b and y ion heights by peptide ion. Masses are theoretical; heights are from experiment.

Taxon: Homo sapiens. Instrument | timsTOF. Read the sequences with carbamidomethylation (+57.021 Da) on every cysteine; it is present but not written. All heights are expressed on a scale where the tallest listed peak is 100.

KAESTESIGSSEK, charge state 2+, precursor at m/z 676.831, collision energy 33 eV
Mz=363.187 | int=25 | label=y3+
Mz=507.241 | int=31 | label=y5+
Mz=646.304 | int=100 | label=b6+
Mz=836.400 | int=35 | label=y8+
Mz=903.442 | int=19 | label=b9+
Mz=937.447 | int=74 | label=y9+
Mz=1024.479 | int=49 | label=y10+
Mz=1153.522 | int=56 | label=y11+
Mz=1206.548 | int=34 | label=b12+
Mz=1224.559 | int=39 | label=y12+

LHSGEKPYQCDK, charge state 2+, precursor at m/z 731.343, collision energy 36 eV
Mz=251.150 | int=86 | label=b2+
Mz=422.170 | int=100 | label=y3+
Mz=524.246 | int=86 | label=b5+
Mz=550.229 | int=69 | label=y4+
Mz=652.341 | int=39 | label=b6+
Mz=810.345 | int=64 | label=y6+
Mz=938.440 | int=49 | label=y7+
Mz=1040.516 | int=37 | label=b9+
Mz=1124.504 | int=39 | label=y9+
Mz=1200.547 | int=30 | label=b10+
Mz=1211.536 | int=71 | label=y10+
Mz=1348.595 | int=60 | label=y11+

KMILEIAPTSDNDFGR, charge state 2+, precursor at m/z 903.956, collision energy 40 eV
Mz=486.311 | int=71 | label=b4+
Mz=608.279 | int=52 | label=y5+
Mz=615.353 | int=100 | label=b5+
Mz=728.438 | int=52 | label=b6+
Mz=799.475 | int=37 | label=b7+
Mz=810.338 | int=84 | label=y7+
Mz=1008.438 | int=90 | label=y9+
Mz=1079.475 | int=57 | label=y10+

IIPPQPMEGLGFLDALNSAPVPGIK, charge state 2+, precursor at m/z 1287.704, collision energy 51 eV
Mz=324.228 | int=49 | label=b3+
Mz=414.271 | int=43 | label=y4+
Mz=549.340 | int=100 | label=b5+
Mz=610.392 | int=61 | label=y6+
Mz=768.461 | int=64 | label=y8+
Mz=777.433 | int=52 | label=b7+
Mz=906.475 | int=48 | label=b8+
Mz=1133.602 | int=40 | label=b11+
Mz=1393.755 | int=41 | label=b13+

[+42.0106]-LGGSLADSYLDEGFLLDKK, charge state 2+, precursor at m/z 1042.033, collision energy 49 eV
Mz=275.208 | int=56 | label=y2+
Mz=357.177 | int=100 | label=b4+
Mz=390.235 | int=23 | label=y3+
Mz=503.319 | int=45 | label=y4+
Mz=541.298 | int=40 | label=b6+
Mz=616.403 | int=36 | label=y5+
Mz=656.325 | int=36 | label=b7+
Mz=743.357 | int=81 | label=b8+
Mz=820.493 | int=37 | label=y7+
Mz=906.420 | int=39 | label=b9+
Mz=949.535 | int=39 | label=y8+
Mz=1019.504 | int=46 | label=b10+
Mz=1064.562 | int=49 | label=y9+
Mz=1134.531 | int=36 | label=b11+
Mz=1177.646 | int=30 | label=y10+
Mz=1427.742 | int=42 | label=y12+
Mz=1542.769 | int=22 | label=y13+
Mz=1613.806 | int=28 | label=y14+

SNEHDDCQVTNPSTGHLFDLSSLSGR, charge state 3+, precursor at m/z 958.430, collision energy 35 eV
Mz=583.211 | int=42 | label=b5+
Mz=616.325 | int=66 | label=y11++
Mz=698.238 | int=68 | label=b6+
Mz=742.789 | int=56 | label=b13++
Mz=787.402 | int=48 | label=y15++
Mz=793.313 | int=90 | label=b14++
Mz=834.432 | int=77 | label=y8+
Mz=844.424 | int=58 | label=y16++
Mz=894.947 | int=55 | label=y17++
Mz=944.482 | int=28 | label=y18++
Mz=946.895 | int=33 | label=b17++
Mz=986.327 | int=66 | label=b8+
Mz=1077.943 | int=33 | label=b19++
Mz=1085.395 | int=19 | label=b9+
Mz=1088.526 | int=100 | label=y20++
Mz=1094.584 | int=49 | label=y10+
Mz=1203.553 | int=86 | label=y22++
Mz=1272.083 | int=34 | label=y23++
Mz=1288.664 | int=39 | label=y12+

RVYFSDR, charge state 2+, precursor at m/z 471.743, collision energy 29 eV
Mz=290.146 | int=18 | label=y2+
Mz=377.178 | int=45 | label=y3+
Mz=419.240 | int=68 | label=b3+
Mz=524.246 | int=38 | label=y4+
Mz=566.309 | int=43 | label=b4+
Mz=653.341 | int=70 | label=b5+
Mz=687.310 | int=95 | label=y5+
Mz=768.367 | int=100 | label=b6+
Mz=786.378 | int=72 | label=y6+

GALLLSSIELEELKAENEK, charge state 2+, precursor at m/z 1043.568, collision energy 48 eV
Mz=355.234 | int=42 | label=b4+
Mz=390.198 | int=88 | label=y3+
Mz=468.318 | int=44 | label=b5+
Mz=519.241 | int=59 | label=y4+
Mz=590.278 | int=54 | label=y5+
Mz=831.457 | int=29 | label=y7+
Mz=884.509 | int=47 | label=b9+
Mz=1089.542 | int=25 | label=y9+
Mz=1202.626 | int=48 | label=y10+
Mz=1331.669 | int=100 | label=y11+
Mz=1444.753 | int=38 | label=y12+
Mz=1531.785 | int=42 | label=y13+